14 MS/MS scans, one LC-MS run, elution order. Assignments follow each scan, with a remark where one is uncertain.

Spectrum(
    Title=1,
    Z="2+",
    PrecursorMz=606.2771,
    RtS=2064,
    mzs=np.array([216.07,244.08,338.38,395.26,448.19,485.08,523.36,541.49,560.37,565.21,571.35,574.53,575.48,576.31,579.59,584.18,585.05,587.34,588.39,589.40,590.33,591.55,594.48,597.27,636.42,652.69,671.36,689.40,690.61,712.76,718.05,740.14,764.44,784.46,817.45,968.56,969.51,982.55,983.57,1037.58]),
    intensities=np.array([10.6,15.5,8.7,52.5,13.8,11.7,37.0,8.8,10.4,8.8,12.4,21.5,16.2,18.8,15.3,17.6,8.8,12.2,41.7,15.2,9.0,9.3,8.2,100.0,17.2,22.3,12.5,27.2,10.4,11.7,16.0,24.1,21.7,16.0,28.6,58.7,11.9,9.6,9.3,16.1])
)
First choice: (+57.02)-DAGM(+15.99)QLQGYR, probability 0.70; D(+57.02)AGM(+15.99)QLQGYR, probability 0.05
The fragments leave the site open.
Matched peaks (first sequence): 597.27 [precursor-H2O++], 968.56 [y8+], 395.26 [y3+], 523.36 [y4+], 817.45 [b7+], 689.40 [b6+], 764.44 [y6+], 576.31 [b5+], 636.42 [y5+], 1037.58 [b9+], 244.08 [b2+], 448.19 [b4+], 671.36 [b6-H2O+], 969.51 [y8+ 13C], 485.08 [y8++], 338.38 [y2+]

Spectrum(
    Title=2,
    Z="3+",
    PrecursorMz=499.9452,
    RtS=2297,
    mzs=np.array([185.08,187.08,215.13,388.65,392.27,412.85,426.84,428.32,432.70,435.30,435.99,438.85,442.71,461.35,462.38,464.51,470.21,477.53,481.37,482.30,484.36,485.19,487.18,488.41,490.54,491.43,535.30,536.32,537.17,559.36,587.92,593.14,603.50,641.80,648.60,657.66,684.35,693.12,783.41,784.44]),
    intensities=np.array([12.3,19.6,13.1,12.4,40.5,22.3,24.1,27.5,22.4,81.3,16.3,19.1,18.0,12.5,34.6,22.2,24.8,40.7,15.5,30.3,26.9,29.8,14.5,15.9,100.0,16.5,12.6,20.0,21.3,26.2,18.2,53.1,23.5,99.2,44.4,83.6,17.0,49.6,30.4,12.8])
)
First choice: LAELKTH(+57.02)IC(+57.02)VTR, probability 0.35; LAELK(+57.02)THIC(+57.02)VTR, probability 0.35
The fragments leave the site open.
Matched peaks (first sequence): 657.66 [y10++], 593.14 [y9++], 693.12 [y11++], 648.60 [y5+ or y10-H2O++], 462.38 [y11+++], 482.30 [b8++], 536.32 [y8++], 438.85 [y10+++], 535.30 [y4+], 185.08 [b2+]

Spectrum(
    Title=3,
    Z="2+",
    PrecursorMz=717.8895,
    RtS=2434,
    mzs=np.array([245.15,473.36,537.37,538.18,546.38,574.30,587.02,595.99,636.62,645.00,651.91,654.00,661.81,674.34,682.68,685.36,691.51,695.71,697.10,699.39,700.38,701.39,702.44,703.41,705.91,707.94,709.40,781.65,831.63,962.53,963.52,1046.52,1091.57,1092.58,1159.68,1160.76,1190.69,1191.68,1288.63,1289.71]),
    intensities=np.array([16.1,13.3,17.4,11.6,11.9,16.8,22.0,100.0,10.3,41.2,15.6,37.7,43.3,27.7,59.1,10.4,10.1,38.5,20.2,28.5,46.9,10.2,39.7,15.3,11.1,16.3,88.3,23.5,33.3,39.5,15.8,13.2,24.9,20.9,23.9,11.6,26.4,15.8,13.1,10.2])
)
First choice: LMVEMEKK(+57.02)LEK, probability 0.70; LMVEMEK(+57.02)KLEK, probability 0.05
The fragments leave the site open.
Matched peaks (first sequence): 595.99 [y9++], 661.81 [y10++], 645.00 [b10++], 702.44 [y5+], 962.53 [y7+], 831.63 [y6+], 1190.69 [y9+], 1091.57 [y8+], 1159.68 [b9+], 587.02 [y9-H2O++], 1092.58 [y8+ 13C], 537.37 [y8-H2O++], 574.30 [y4+], 245.15 [b2+], 1191.68 [y9+ 13C], 963.52 [y7+ 13C], 703.41 [y5+ 13C], 473.36 [b4+], 1046.52 [b8+], 1288.63 [b10+], 546.38 [y8++], 1160.76 [b9+ 13C], 685.36 [y5-NH3+], 1289.71 [b10+ 13C]

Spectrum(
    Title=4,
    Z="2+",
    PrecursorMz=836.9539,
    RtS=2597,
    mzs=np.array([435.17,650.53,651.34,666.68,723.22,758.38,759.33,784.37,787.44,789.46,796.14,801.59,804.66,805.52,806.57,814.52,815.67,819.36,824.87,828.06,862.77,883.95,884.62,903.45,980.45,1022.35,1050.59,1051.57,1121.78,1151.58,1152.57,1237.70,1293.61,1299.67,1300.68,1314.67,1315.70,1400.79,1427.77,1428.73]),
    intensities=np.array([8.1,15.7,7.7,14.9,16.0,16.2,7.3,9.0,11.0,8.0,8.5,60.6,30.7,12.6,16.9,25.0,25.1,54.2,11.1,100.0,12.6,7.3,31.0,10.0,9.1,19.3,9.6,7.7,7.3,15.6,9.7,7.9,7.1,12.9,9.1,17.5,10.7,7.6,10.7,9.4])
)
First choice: VKIYTFNQSRYPR via the M+1 peak, probability 0.90
Matched peaks: 1314.67 [y10-NH3+], 806.57 [y6+], 723.22 [y11++], 1151.58 [y9-NH3+], 666.68 [y10++], 1315.70 [y10-NH3+ 13C], 1427.77 [y11-NH3+], 903.45 [y7-NH3+], 1152.57 [y9-NH3+ 13C], 1050.59 [y8-NH3+], 1428.73 [y11-NH3+ 13C], 435.17 [y3+], 789.46 [y6-NH3+], 1237.70 [b10+], 1051.57 [y8-NH3+ 13C], 1400.79 [b11+]

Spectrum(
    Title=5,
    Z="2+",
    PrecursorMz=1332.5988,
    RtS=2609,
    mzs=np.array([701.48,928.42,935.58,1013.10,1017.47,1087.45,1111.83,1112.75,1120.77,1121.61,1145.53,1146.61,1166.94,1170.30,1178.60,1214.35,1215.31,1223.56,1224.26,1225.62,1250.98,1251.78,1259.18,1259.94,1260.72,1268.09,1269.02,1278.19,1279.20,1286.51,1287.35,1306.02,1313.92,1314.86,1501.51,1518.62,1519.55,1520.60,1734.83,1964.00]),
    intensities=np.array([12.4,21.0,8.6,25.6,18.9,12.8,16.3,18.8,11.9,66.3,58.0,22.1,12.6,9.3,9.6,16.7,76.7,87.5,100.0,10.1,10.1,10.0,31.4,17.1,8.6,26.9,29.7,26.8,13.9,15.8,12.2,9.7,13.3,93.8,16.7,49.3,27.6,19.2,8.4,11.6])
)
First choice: C(+57.02)FDKFC(+57.02)ANTC(+57.02)VDC(+57.02)RKPISADAK via the M+1 peak, probability 0.99
Matched peaks: 1223.56 [b20++], 1145.53 [y10+], 1518.62 [b12+], 1259.18 [b21++], 1146.61 [y10+ 13C], 1501.51 [b12-NH3+], 1286.51 [b10-H2O+], 701.48 [y7+], 1178.60 [y20++], 1734.83 [y15+]

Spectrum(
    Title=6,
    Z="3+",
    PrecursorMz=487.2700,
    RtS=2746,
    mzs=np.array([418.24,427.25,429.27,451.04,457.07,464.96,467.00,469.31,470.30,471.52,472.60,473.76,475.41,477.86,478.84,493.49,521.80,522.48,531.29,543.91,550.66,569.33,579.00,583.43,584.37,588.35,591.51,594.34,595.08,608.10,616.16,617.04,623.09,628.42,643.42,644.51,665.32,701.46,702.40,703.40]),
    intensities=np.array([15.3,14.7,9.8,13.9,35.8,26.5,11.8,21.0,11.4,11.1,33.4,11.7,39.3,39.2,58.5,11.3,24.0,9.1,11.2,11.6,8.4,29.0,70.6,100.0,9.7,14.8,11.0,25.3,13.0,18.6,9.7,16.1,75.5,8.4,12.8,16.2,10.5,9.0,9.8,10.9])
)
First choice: no reliable match

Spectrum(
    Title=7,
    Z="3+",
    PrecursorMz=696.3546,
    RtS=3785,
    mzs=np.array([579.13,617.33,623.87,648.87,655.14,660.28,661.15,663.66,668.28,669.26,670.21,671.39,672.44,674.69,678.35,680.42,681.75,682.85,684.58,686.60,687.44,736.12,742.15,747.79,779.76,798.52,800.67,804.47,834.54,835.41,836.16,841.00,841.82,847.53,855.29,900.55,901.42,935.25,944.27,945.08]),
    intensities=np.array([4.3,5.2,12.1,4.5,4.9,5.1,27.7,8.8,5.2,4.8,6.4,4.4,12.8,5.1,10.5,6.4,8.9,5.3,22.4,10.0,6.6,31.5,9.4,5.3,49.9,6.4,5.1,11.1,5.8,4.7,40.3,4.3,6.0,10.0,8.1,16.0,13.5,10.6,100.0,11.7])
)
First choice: not identified

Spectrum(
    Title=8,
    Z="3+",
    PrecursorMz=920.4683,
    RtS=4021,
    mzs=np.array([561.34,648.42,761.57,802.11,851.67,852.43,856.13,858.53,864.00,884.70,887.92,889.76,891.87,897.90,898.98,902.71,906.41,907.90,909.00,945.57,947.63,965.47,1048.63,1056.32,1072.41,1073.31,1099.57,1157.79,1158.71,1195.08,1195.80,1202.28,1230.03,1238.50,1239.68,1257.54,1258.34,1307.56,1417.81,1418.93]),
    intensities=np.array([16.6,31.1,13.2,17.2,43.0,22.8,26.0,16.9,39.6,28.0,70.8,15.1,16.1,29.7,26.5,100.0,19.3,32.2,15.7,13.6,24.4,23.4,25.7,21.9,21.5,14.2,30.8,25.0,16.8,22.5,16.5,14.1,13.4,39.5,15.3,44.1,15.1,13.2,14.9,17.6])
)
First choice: VALSNMN(+0.98)VIDRKPYPDDENLVEVK, probability 0.55; VALSN(+0.98)MNVIDRKPYPDDENLVEVK, probability 0.30
The fragments leave the site open.
Matched peaks (first sequence): 887.92 [y23+++], 1257.54 [b22++], 851.67 [y14++], 864.00 [y22+++], 1238.50 [y21++], 907.90 [b16++], 1157.79 [y10+], 965.47 [y16++ or b17++], 1195.08 [y20++], 1072.41 [y18++], 802.11 [b14++], 1158.71 [y10+ 13C], 1417.81 [y12+], 945.57 [y8+], 1307.56 [b23++]

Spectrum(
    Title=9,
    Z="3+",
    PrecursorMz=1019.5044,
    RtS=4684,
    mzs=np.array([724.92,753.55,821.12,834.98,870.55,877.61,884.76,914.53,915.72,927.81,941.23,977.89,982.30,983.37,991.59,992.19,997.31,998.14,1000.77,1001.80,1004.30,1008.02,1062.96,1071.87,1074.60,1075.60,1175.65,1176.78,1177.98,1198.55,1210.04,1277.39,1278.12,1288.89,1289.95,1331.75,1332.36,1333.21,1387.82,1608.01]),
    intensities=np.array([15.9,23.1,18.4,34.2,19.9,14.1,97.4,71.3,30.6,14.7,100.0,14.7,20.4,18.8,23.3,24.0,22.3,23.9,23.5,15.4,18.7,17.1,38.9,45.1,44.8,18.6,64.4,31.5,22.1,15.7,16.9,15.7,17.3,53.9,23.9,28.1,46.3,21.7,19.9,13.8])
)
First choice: KAGHPFMWNEHLGYVLTC(+57.02)PSNLGTGLR via the M+1 peak, probability 0.70; KAGHPFMWN(+0.98)EHLGYVLTC(+57.02)PSNLGTGLR, probability 0.10
Matched peaks (first sequence): 941.23 [b16++], 884.76 [b15++], 914.53 [y9+], 1175.65 [y11+], 1288.89 [y12+], 1071.87 [b18++], 1074.60 [y10+], 834.98 [b14++], 1176.78 [y11+ 13C], 915.72 [y9+ 13C], 1331.75 [y23++], 1289.95 [y12+ 13C], 991.59 [b17++], 753.55 [b13++], 1387.82 [y13+], 1075.60 [y10+ 13C], 1210.04 [y21++], 724.92 [b12++], 1198.55 [b10+], 1277.39 [b22++], 1608.01 [y15+]

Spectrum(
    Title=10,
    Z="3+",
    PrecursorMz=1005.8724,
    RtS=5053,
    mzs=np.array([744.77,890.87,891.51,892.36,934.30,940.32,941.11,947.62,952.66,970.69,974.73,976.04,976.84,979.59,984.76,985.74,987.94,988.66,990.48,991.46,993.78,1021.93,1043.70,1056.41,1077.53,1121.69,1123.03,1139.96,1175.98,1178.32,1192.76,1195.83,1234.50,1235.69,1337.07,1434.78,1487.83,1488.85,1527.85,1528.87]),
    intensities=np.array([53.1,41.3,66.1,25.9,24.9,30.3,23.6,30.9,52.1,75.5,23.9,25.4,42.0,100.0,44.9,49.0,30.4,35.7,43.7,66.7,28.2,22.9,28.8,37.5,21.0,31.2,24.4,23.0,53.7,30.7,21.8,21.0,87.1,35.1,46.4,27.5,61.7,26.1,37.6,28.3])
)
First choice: LRSLFSSAEN(+0.98)EPPVPLVGNWRPPQPVK, probability 0.40; LRSLFSSAENEPPVPLVGN(+0.98)WRPPQPVK, probability 0.20; LRSLFSSAENEPPVPLVGNWRPPQ(+0.98)PVK, probability 0.10
The fragments leave the site open.
Matched peaks (first sequence): 991.46 [b9+], 891.51 [y16++], 1487.83 [y13+], 1175.98 [b21++], 744.77 [y13++], 1337.07 [b24++], 1121.69 [y9+], 1488.85 [y13+ 13C], 1077.53 [y19++]

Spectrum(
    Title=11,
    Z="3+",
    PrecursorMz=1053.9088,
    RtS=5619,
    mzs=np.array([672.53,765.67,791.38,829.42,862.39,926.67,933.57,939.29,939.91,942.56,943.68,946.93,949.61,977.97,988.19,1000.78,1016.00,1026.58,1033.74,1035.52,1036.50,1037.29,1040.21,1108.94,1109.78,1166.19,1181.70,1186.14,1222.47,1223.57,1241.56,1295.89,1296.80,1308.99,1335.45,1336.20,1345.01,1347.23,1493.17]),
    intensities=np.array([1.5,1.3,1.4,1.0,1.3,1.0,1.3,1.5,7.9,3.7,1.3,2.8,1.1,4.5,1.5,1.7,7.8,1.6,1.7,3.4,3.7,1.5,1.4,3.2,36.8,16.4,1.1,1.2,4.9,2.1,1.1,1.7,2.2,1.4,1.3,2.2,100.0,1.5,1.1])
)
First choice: no confident match

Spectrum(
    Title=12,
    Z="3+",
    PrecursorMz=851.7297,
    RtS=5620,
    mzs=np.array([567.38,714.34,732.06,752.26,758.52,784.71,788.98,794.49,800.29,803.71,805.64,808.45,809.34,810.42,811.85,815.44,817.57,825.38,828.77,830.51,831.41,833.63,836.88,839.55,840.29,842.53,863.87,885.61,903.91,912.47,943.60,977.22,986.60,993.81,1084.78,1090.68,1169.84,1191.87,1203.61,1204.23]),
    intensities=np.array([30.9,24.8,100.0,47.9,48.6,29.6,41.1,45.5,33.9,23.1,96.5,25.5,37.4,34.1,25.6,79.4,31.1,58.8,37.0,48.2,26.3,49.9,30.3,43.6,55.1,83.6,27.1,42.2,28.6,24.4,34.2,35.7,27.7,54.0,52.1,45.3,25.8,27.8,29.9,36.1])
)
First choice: AVLTSQETLFGGSDC(+57.02)TGNFC(+57.02)LFK via the M+1 peak, probability 0.75; AVLTSQ(+0.98)ETLFGGSDC(+57.02)TGNFC(+57.02)LFK, probability 0.05
Matched peaks (first sequence): 732.06 [y13++], 805.64 [y14++], 993.81 [b19++], 1084.78 [y19++], 830.51 [b8+], 1090.68 [b10+], 885.61 [y7+], 977.22 [y17++], 943.60 [b9+], 567.38 [y4+], 1203.61 [b22++], 1191.87 [y21++], 986.60 [y8+], 831.41 [b8+ 13C], 714.34 [y5+], 912.47 [y16++]

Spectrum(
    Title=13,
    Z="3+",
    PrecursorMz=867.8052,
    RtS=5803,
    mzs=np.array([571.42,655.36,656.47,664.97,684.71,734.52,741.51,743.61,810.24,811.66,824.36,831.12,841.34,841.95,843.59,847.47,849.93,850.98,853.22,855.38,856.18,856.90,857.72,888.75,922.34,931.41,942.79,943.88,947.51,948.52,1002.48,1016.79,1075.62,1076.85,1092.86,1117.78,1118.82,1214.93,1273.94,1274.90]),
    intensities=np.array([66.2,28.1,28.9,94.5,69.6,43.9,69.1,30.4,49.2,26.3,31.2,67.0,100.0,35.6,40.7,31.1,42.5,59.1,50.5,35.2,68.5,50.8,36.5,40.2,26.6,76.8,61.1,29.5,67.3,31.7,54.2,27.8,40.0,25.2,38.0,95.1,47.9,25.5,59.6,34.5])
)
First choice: TGVK(+57.02)DLTAVSNNAGVDNFGLGLLLR, probability 0.15; (+57.02)-TGVKDLTAVSNNAGVDNFGLGLLLR, probability 0.15
The fragments leave the site open.
Matched peaks (first sequence): 1117.78 [y10+], 664.97 [b13++], 931.41 [b18++], 684.71 [y6+], 741.51 [y7+], 571.42 [y5+], 942.79 [b9+], 1273.94 [y12+], 1118.82 [y10+ 13C], 843.59 [b8+], 888.75 [y8+], 1274.90 [y12+ 13C], 943.88 [b9+ 13C], 922.34 [b18-H2O++]

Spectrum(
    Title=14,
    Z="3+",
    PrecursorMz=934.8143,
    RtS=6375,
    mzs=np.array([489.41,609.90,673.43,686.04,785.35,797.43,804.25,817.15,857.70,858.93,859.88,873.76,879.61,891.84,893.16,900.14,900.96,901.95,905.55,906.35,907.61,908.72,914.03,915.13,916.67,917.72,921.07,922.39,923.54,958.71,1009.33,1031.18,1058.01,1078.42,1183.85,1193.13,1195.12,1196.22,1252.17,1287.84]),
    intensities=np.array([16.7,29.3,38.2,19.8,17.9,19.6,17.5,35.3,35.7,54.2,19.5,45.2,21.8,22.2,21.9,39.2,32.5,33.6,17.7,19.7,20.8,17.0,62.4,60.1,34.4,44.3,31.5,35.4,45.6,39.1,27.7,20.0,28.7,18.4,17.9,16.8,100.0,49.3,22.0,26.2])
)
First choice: none found

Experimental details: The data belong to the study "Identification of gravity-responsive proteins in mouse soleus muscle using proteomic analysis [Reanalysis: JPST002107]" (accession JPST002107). Biological source: Mus musculus. The protein sample was treated with trypsin for digestion. Which instrument and fragmentation? LTQ Orbitrap Elite and CID. Fragment masses are of low resolution, good to about 0.5 m/z.